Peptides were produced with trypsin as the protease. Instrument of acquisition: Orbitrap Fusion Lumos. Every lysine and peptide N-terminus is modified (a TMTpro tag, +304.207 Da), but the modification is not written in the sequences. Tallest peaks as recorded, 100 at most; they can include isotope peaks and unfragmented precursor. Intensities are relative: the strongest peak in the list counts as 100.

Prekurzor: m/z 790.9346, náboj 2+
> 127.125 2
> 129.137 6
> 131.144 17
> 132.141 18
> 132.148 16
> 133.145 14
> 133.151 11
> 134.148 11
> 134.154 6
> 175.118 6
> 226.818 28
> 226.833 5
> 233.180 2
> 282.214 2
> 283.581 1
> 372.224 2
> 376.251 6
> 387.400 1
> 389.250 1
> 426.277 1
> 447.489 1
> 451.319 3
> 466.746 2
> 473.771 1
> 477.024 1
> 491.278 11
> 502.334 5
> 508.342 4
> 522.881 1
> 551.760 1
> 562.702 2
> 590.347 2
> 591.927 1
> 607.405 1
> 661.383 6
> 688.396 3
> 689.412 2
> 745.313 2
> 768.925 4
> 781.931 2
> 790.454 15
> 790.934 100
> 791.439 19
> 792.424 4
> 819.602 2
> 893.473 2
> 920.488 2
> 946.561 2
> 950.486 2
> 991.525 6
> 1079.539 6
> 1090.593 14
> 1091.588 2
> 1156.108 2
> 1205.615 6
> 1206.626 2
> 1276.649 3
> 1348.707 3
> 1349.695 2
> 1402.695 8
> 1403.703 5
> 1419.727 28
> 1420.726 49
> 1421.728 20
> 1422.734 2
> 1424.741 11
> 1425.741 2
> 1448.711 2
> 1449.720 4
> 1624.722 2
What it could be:
* ADVAMTGEITLR, 99%
Modified residues: only the fixed ones
Theoretical neutral mass: 1579.8564 Da
Precursor error: -1.1 ppm
Matched intensity: 57%
Backbone bonds with an ion: 9 of 11
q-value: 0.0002
Measured neutral mass: 1579.855 Da
Residues whose order the peaks leave open: M5-T6, T10-L11
Fragment annotation:
mz,ion
127.125,reporter
129.137,reporter
131.144,reporter
132.141,reporter
132.148,reporter
133.145,reporter
133.151,reporter
134.148,reporter
134.154,reporter
175.118,y1
372.224,y3-NH3
376.251,b1
389.250,y3
491.278,b2
502.334,y4
590.347,b3
661.383,b4
688.396,y6
781.931,precursor-H2O(2+)
790.934,precursor(2+)
791.439,precursor(2+) 13C
893.473,b6
920.488,y8
950.486,b7
991.525,y9
1079.539,b8
1090.593,y10
1091.588,y10 13C
1205.615,y11
1206.626,y11 13C